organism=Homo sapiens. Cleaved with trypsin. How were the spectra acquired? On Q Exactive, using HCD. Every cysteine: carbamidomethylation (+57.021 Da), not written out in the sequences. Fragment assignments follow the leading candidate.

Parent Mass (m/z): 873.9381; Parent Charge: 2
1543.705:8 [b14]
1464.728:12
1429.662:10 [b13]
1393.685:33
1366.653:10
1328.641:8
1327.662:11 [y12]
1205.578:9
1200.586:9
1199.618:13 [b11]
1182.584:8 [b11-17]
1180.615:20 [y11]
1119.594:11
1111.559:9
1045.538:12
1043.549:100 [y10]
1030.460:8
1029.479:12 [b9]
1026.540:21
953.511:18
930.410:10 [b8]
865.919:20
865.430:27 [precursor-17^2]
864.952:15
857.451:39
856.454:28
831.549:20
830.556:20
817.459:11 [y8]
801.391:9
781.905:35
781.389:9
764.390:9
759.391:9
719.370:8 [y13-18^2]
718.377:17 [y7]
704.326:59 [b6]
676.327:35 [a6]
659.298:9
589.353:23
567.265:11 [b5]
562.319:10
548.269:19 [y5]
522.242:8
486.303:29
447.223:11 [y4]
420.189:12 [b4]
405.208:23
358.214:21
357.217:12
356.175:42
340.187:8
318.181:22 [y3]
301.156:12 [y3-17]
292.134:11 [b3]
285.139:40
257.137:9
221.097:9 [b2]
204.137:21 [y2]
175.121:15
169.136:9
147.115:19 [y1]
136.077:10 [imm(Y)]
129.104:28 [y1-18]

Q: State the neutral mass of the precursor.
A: 1745.862 Da, from (m/z − 1.00728) × 2.

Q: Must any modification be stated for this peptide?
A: No, there is none to report.

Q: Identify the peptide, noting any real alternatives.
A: YGAQFHPEVGLTENGK
Chance of being right: 99%

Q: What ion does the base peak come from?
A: Ion y10 is the peak at m/z 1043.549: the last 10 residues (PEVGLTENGK), charge 1+.

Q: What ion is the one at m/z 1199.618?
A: m/z 1199.618 = b11; the first 11 residues (YGAQFHPEVGL), charge 1+.

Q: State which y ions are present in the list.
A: y1, y2, y3, y4, y5, y7, y8, y10, y11 and y12.

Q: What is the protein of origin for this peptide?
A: GMP synthase [glutamine-hydrolyzing] (GMPS, P49915), residues 185 to 200.